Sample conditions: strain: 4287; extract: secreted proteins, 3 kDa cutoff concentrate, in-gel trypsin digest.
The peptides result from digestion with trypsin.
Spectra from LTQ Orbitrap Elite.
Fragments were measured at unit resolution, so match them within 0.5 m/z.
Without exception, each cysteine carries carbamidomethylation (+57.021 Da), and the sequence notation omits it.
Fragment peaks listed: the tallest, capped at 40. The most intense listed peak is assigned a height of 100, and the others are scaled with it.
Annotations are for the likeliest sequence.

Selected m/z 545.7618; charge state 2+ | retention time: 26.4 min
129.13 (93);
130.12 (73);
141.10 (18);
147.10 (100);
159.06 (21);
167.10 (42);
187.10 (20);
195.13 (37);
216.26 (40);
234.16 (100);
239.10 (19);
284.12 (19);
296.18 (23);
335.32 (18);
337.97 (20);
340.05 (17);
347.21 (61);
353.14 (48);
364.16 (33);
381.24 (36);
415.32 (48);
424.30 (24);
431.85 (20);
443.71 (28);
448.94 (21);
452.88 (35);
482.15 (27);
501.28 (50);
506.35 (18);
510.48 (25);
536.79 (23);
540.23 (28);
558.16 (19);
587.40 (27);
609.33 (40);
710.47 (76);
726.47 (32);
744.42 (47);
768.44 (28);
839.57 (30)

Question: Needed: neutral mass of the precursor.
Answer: 1089.509 Da, where the mass equals 2 times (m/z − 1.00728).

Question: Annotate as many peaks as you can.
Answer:
- y1 +K, 147.10
- y2 +S, 234.16
- y3 +L, 347.21
- y5 +FD, 609.33
- y6 +T, 710.47
- y7++ +H, 424.30
- y8++ +G, 452.88
- y9++ +D, 510.48
- b2 +AD, 187.10
- b4 +GH, 381.24
- b5 +T, 482.15
- b7 +FD, 744.42
- y1-H2O, 129.13
- y5-H2O++, 296.18
- y8-H2O++, 443.71
- a2, 159.06
- a4, 353.14
- parent-H2O++, 536.79

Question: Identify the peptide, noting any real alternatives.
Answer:
1) ADGHTFDLSK	confident, 99%

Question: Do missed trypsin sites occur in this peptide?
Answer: No missed cleavages.

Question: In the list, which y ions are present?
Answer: y1, y2, y3, y5, y6, y7, y8 and y9.

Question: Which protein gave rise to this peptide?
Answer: Autophagy-related protein 27 (FOXG_11124, A0A0J9WQN5), residues 31 to 40.

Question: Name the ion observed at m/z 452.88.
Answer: The signal at m/z 452.88 corresponds to y8++, namely the last 8 residues (GHTFDLSK), charge 2+.